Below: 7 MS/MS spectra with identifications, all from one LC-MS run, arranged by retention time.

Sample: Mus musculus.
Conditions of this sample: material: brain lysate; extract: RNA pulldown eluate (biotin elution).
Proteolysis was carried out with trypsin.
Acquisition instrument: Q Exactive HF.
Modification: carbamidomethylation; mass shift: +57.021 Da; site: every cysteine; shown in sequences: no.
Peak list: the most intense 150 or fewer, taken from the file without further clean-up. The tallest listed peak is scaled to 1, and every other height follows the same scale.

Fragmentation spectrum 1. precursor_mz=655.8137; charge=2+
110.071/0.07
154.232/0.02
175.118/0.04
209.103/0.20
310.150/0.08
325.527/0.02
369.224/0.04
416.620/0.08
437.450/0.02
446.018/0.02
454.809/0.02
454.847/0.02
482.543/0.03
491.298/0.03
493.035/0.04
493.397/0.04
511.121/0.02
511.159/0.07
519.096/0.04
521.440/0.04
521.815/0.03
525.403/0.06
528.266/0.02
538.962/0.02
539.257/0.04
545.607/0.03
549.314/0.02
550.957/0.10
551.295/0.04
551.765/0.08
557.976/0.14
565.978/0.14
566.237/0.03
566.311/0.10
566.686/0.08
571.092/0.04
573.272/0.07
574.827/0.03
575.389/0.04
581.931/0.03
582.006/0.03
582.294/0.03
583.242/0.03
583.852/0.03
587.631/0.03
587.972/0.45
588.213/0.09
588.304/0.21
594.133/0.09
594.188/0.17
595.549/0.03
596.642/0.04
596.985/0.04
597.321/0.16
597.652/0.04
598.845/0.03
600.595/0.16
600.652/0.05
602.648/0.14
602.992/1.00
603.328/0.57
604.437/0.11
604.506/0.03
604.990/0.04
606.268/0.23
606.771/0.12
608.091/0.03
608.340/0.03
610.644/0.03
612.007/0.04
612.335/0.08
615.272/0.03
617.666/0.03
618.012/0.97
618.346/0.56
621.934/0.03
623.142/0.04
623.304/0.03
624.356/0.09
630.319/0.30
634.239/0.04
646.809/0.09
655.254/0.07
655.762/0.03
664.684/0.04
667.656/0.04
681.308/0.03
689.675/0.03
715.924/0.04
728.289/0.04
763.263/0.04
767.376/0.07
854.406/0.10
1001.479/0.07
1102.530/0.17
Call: AHTFSHPPSSSR
Estimated probability: 0.90
Other candidates: none
Monoisotopic mass: 1309.6163 Da
Precursor mass error: -2.7 ppm
Explained intensity: 14%
From protein: TBC1 domain family member 4 (Tbc1d4, Q8BYJ6)
Location: 647-658
Neutral mass: 1309.613 Da
Annotation:
175.118	y1
630.319	y6
767.376	y7
854.406	y8
1001.479	y9
1102.530	y10
551.765	y10++
209.103	b2
310.150	b3
681.308	b6
646.809	precursor-H2O++
110.071	Imm-H

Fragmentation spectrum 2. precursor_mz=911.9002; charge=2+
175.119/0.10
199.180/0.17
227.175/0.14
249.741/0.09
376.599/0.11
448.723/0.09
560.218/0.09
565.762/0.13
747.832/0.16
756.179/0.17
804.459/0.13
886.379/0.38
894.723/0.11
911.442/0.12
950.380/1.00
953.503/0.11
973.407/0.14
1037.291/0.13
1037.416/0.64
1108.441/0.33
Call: ILTEEEASPQCQM(+15.99)DR
Estimated probability: 0.90
Other candidates: none
Monoisotopic mass: 1821.7873 Da
Precursor mass error: -0.8 ppm
Explained intensity: 64%
From protein: NCK-interacting protein with SH3 domain (Nckipsd, Q9ESJ4)
Location: 682-696
Neutral mass: 1821.786 Da
Annotation:
175.119	y1
950.380	y7
1037.416	y8
1108.441	y9
227.175	b2
886.379	y7-CH4SO
199.180	a2

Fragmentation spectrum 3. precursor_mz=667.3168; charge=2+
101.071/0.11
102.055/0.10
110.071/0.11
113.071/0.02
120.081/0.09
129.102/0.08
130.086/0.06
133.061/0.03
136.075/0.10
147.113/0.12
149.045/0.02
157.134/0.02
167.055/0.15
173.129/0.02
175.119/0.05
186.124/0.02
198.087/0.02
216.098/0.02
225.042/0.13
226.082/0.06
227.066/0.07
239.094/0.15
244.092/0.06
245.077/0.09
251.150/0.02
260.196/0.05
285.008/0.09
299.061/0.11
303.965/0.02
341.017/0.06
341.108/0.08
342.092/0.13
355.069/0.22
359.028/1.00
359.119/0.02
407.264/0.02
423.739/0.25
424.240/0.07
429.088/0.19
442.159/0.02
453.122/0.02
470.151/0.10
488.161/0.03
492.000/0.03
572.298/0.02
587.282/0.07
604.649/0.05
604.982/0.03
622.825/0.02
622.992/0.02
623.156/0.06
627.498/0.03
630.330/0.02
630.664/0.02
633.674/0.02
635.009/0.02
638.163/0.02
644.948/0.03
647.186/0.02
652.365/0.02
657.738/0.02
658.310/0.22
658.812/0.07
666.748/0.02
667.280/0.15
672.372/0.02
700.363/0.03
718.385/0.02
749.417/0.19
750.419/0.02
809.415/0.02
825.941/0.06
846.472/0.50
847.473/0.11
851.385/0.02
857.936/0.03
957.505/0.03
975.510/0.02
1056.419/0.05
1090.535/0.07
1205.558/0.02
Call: QDDEPPSSAFIK
Estimated probability: 0.99
Other candidates: none
Monoisotopic mass: 1332.6198 Da
Precursor mass error: -0.5 ppm
Explained intensity: 47%
From protein: Small ribosomal subunit protein uS15m (Mrps15, Q9DC71)
Location: 63-74
Neutral mass: 1332.619 Da
Annotation:
147.113	y1
260.196	y2
407.264	y3
652.365	y6
749.417	y7
846.472	y8
423.739	y8++
975.510	y9
1090.535	y10
1205.558	y11
244.092	b2
359.119	b3
488.161	b4
129.102	y1-H2O
130.086	y1-NH3
957.505	y9-H2O
226.082	b2-H2O
227.066	b2-NH3
341.108	b3-H2O
342.092	b3-NH3
470.151	b4-H2O
1056.419	b10-H2O
101.071	a1
216.098	a2
658.310	precursor-H2O++
245.077	internal-DE
587.282	internal-PPSSAF
102.055	Imm-E
120.081	Imm-F
424.240	y8++ M+1
658.812	precursor-H2O++ M+1
750.419	y7 M+1
847.473	y8 M+1

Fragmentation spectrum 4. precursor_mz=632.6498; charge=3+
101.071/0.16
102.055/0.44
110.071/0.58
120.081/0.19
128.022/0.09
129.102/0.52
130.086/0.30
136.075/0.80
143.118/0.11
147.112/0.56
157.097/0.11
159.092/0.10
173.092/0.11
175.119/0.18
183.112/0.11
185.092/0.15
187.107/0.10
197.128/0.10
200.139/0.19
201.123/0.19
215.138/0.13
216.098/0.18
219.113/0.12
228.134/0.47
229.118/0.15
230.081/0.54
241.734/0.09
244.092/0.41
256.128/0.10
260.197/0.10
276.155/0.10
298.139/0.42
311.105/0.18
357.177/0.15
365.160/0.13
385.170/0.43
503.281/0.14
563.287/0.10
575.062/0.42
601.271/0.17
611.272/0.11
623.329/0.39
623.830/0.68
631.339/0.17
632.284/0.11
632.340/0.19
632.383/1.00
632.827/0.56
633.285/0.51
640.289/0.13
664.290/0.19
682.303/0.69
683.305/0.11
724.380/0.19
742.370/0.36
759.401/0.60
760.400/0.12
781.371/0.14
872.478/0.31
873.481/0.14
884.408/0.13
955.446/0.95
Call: SPAEPEAVNEIQQNELK
Estimated probability: 0.99
Other candidates: none
Monoisotopic mass: 1894.9272 Da
Precursor mass error: +0.2 ppm
Explained intensity: 40%
From protein: Phosphatidylinositide phosphatase SAC2 (Inpp5f, Q8CDA1)
Location: 1103-1119
Neutral mass: 1894.928 Da
Annotation:
147.112	y1
260.197	y2
503.281	y4
759.401	y6
872.478	y7
185.092	b2
256.128	b3
385.170	b4
611.272	b6
682.303	b7
781.371	b8
129.102	y1-H2O
130.086	y1-NH3
742.370	y6-NH3
664.290	b7-H2O
157.097	a2
228.134	a3
357.177	a4
298.139	internal-PAE
640.289	internal-PEAVNE
101.071	Imm-Q
102.055	Imm-E
683.305	b7 M+1
760.400	y6 M+1
873.481	y7 M+1

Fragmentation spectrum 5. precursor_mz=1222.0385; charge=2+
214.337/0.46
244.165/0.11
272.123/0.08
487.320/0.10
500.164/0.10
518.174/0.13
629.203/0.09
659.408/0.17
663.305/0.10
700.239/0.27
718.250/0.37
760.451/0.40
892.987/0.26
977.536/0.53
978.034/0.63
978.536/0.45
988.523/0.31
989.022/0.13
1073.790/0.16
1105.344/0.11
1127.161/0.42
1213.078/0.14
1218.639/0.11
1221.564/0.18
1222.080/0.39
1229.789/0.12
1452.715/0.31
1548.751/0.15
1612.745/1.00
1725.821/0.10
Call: TDDDAEAICSM(+15.99)CNALTTAQIVK
Estimated probability: 0.90
Other candidates: none
Monoisotopic mass: 2442.0713 Da
Precursor mass error: -3.6 ppm
Explained intensity: 43%
From protein: Unconventional myosin-Va (Myo5a, Q99104)
Location: 1758-1779
Neutral mass: 2442.062 Da
Annotation:
487.320	y4
659.408	y6
760.451	y7
1218.639	y11
1452.715	y13
1612.745	y14
1725.821	y15
518.174	b5
718.250	b7
1548.751	y14-CH4SO
500.164	b5-H2O
629.203	b6-H2O
700.239	b7-H2O
272.123	internal-AEA

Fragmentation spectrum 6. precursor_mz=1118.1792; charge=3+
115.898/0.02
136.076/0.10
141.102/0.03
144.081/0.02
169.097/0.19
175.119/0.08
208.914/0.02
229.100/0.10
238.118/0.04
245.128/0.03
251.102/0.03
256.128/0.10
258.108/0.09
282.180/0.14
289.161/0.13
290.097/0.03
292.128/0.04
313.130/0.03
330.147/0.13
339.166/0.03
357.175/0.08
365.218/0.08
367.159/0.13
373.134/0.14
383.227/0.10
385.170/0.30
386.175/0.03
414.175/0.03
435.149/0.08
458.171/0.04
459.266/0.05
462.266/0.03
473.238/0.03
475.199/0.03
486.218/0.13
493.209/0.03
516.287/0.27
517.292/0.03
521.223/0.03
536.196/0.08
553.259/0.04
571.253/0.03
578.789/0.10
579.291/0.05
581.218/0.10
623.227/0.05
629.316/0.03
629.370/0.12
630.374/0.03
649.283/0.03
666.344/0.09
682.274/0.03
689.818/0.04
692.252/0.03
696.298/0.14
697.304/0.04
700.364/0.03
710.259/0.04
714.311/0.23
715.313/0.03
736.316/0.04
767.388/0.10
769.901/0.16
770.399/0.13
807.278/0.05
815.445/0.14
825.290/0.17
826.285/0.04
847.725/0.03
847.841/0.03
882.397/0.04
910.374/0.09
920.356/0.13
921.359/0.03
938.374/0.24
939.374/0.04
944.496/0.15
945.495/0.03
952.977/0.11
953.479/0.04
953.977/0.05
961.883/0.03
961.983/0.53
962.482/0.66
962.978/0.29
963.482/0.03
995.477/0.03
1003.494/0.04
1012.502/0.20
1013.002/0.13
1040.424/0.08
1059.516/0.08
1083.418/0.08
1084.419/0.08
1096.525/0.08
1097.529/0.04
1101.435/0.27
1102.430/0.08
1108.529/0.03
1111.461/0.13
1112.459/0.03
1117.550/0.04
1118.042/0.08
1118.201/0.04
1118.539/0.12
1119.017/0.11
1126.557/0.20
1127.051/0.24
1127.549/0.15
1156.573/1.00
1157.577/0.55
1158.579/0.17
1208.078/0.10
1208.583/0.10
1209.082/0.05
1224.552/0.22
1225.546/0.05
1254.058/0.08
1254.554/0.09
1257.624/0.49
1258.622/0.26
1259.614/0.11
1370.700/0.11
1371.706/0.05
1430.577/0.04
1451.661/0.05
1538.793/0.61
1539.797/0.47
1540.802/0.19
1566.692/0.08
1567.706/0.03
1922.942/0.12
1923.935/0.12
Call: SDSYQEDIYPMTPGTEPALTPDEWLGGINR
Estimated probability: 0.99
Other candidates: none
Monoisotopic mass: 3351.5242 Da
Precursor mass error: -2.5 ppm
Explained intensity: 80%
From protein: Coronin-2B (Coro2b, Q8BH44)
Location: 361-390
Neutral mass: 3351.516 Da
Annotation:
175.119	y1
289.161	y2
459.266	y4
516.287	y5
629.370	y6
815.445	y7
944.496	y8
1059.516	y9
1156.573	y10
578.789	y10++
1257.624	y11
629.316	y11++
1370.700	y12
1538.793	y14
769.901	y14++
1922.942	y18
961.983	y18++
1012.502	y19++
1126.557	y21++
1208.078	y22++
290.097	b3
581.218	b5
710.259	b6
825.290	b7
938.374	b8
1101.435	b9
1430.577	b12
952.977	y18-H2O++
1003.494	y19-H2O++
435.149	b4-H2O
692.252	b6-H2O
807.278	b7-H2O
920.356	b8-H2O
1083.418	b9-H2O
1084.419	b9-NH3
910.374	a8
141.102	internal-PA-CO
169.097	internal-PA
229.100	internal-PM
238.118	internal-TPG-H2O
251.102	internal-SY
256.128	internal-TPG
258.108	internal-QE
282.180	internal-PAL
292.128	internal-YQ
330.147	internal-PMT
357.175	internal-TPGT
373.134	internal-QED
383.227	internal-PALT
385.170	internal-PGTE
486.218	internal-QEDI
493.209	internal-YPMT
521.223	internal-EDIY
536.196	internal-YQED
553.259	internal-PGTEPA
136.076	Imm-Y
386.175	internal-PGTE M+1
517.292	y5 M+1
579.291	y10++ M+1
630.374	y6 M+1
770.399	y14++ M+1
921.359	b8-H2O M+1
939.374	b8 M+1
945.495	y8 M+1
953.479	y18-H2O++ M+1
953.977	y18-H2O++ M+2
962.482	y18++ M+1
962.978	y18++ M+2
963.482	y18++ M+3
1013.002	y19++ M+1
1102.430	b9 M+1
1127.051	y21++ M+1
1127.549	y21++ M+2
1157.577	y10 M+1
1158.579	y10 M+2
1208.583	y22++ M+1
1209.082	y22++ M+2
1258.622	y11 M+1
1371.706	y12 M+1
1539.797	y14 M+1
1540.802	y14 M+2
1923.935	y18 M+1

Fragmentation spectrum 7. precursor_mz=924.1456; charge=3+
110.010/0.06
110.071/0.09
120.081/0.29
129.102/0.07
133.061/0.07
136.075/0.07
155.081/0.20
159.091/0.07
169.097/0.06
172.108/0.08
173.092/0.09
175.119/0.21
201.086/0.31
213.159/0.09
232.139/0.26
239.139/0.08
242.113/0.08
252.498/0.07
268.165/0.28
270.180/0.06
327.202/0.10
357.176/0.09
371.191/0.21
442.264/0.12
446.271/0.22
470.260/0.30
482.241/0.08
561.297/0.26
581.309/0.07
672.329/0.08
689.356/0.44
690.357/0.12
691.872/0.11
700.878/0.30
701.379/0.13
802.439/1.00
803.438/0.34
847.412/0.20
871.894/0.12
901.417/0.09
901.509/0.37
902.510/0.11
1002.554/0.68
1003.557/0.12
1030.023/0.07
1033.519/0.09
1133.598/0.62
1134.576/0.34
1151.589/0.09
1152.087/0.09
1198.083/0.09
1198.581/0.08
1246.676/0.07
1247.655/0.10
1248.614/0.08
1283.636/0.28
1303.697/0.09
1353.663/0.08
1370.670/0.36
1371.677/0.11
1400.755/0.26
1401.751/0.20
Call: AEIGVIEGDKEAASPGLMTVLQDTLGR
Estimated probability: 0.99
Other candidates: none
Monoisotopic mass: 2769.4219 Da
Precursor mass error: -2.5 ppm
Explained intensity: 76%
From protein: Advillin (Avil, O88398)
Location: 203-229
Neutral mass: 2769.415 Da
Annotation:
175.119	y1
232.139	y2
446.271	y4
561.297	y5
689.356	y6
802.439	y7
901.509	y8
1002.554	y9
1133.598	y10
1246.676	y11
1303.697	y12
1400.755	y13
700.878	y13++
1030.023	y20++
201.086	b2
371.191	b4
470.260	b5
1283.636	b13
1370.670	b14
672.329	y6-NH3
691.872	y13-H2O++
173.092	a2
442.264	a5
155.081	internal-PG
213.159	internal-VI
242.113	internal-SPG
268.165	internal-PGL
270.180	internal-IGV
357.176	internal-LQD
690.357	y6 M+1
701.379	y13++ M+1
803.438	y7 M+1
902.510	y8 M+1
1003.557	y9 M+1
1371.677	b14 M+1
1401.751	y13 M+1